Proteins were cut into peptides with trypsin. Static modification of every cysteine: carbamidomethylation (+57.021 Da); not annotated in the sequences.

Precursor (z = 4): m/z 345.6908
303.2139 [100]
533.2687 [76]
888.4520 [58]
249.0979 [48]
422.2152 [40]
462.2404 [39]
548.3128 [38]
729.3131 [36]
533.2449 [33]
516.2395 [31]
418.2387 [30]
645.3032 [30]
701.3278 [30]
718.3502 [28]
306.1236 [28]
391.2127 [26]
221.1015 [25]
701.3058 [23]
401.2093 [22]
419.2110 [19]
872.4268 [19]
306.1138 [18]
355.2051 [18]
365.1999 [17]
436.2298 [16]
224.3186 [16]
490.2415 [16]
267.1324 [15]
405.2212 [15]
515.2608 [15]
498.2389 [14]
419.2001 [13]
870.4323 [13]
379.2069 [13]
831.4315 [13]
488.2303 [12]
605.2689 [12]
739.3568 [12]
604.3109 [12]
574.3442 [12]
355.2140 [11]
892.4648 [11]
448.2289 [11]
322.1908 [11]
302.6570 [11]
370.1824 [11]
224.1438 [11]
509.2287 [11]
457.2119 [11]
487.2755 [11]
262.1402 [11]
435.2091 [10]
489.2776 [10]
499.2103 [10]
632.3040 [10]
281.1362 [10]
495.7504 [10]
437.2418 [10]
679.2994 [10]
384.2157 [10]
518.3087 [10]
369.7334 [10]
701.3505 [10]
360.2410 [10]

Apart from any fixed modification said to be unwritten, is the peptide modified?
No reportable modification.

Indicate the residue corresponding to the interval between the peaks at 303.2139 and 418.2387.
The distance between the peaks is 115.0248, which fits the residue mass of aspartate (D), 115.0269.

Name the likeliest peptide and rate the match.
LLQHGINADDKR (99%)

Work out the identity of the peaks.
| m/z | ion |
|---|---|
| 303.2139 | y2 |
| 533.2687 | y4 |
| 888.4520 | y8 |
| 422.2152 | int HGIN |
| 516.2395 | y4-NH3 |
| 418.2387 | y3 |
| 701.3278 | y6-NH3 |
| 718.3502 | y6 |
| 401.2093 | y3-NH3 |
| 436.2298 | int LQHG |
| 267.1324 | y4++ |
| 515.2608 | y4-H2O |
| 870.4323 | y8-H2O |
| 379.2069 | int LQH |
| 831.4315 | y7 |
| 604.3109 | y5 |
| 302.6570 | y5++ |

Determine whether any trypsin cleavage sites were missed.
No cut occurred after K11, so the count is 1.

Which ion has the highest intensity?
Ion y2 is the peak at m/z 303.2139: the last 2 residues (KR), charge 1+.

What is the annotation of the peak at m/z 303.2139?
Peak at m/z 303.2139, assigned y2: the last 2 residues (KR), charge 1+.

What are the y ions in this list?
y2, y3, y4, y5, y6, y7 and y8.